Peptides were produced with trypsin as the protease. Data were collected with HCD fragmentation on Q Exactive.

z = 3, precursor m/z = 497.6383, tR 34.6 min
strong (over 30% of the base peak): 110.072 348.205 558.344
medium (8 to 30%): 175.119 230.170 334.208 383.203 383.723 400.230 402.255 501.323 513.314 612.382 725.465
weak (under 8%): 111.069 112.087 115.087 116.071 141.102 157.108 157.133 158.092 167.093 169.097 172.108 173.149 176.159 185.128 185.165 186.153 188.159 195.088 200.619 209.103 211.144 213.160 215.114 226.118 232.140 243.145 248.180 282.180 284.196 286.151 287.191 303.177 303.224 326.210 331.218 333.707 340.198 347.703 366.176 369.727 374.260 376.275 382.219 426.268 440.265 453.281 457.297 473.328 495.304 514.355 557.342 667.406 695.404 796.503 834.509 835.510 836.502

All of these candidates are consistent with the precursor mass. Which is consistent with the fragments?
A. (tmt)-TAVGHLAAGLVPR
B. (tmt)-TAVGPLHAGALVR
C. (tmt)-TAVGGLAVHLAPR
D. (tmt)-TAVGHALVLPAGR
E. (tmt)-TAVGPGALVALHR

Option: D; peptide: (tmt)-TAVGHALVLPAGR.

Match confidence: 0.99
Explained peaks: imm. H = 110.072, b4 = 558.344, b5²⁺ = 348.205, y4 = 400.230, b6²⁺ = 383.723, cleaved tag = 230.170, y6 = 612.382, b2 = 402.255, b3 = 501.323, y1 = 175.119, y7 = 725.465, y4-NH3 = 383.203, y5 = 513.314, y8 = 796.503, int(PA) = 169.097, int(GH-CO) = 167.093, b1 = 331.218, y1-NH3 = 158.092, int(PA-CO) = 141.102, a3 = 473.328, int(AL) = 185.128, imm. R-NH3 = 112.087, y2-NH3 = 215.114, b7²⁺ = 440.265, int(LV) = 213.160, int(PAG) = 226.118, int(LV-CO) = 185.165, y3-NH3 = 286.151, int(ALV) = 284.196, int(AL-CO) = 157.133, a2 = 374.260, b5 = 695.404, y3 = 303.177, y2 = 232.140, int(HA) = 209.103, y4²⁺ = 200.619, a5 = 667.406, int(LPA) = 282.180, int(LP) = 211.144, y1-H2O = 157.108, int(GH) = 195.088, a1 = 303.224, y4-H2O = 382.219